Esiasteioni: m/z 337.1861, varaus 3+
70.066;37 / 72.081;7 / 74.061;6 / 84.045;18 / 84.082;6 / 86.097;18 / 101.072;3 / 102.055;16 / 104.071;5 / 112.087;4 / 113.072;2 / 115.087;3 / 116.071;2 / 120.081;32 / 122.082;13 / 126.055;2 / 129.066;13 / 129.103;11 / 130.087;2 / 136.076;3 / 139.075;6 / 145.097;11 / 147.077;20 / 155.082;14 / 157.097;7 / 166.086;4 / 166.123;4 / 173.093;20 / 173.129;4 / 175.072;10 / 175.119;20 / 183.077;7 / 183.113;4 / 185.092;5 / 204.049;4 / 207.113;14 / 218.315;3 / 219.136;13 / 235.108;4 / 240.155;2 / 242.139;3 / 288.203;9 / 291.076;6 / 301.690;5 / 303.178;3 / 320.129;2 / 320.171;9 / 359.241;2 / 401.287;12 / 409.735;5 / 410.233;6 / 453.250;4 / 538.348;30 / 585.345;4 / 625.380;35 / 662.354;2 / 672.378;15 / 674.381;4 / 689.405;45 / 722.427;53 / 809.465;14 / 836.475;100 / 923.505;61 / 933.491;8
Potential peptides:
- EASPSHIIR, probability 99%
Calculated monoisotopic mass: 1008.5352 Da; Share of listed intensity explained: 36%; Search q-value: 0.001; From protein: Proline-rich protein 12 (PRR12, Q9ULL5); Location: 558-566; Species: Homo sapiens; Precursor neutral mass: 1008.536 Da
Ion assignments:
imm. P 70.07
imm. E-H2O 84.05
imm. L/I 86.10
a1 102.06
imm. R-NH3 112.09
a2 173.09
y1 175.12
b2-H2O 183.08
y2 288.20
y3 401.29
y4 538.35
y5 625.38
y6 722.43
y7 809.47

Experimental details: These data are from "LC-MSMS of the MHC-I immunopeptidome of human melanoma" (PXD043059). Sample: Homo sapiens. Sample conditions: extract: MHC class I immunoprecipitated peptides. Data were acquired on peptides that had not been treated with a protease. MS instrument: orbitrap.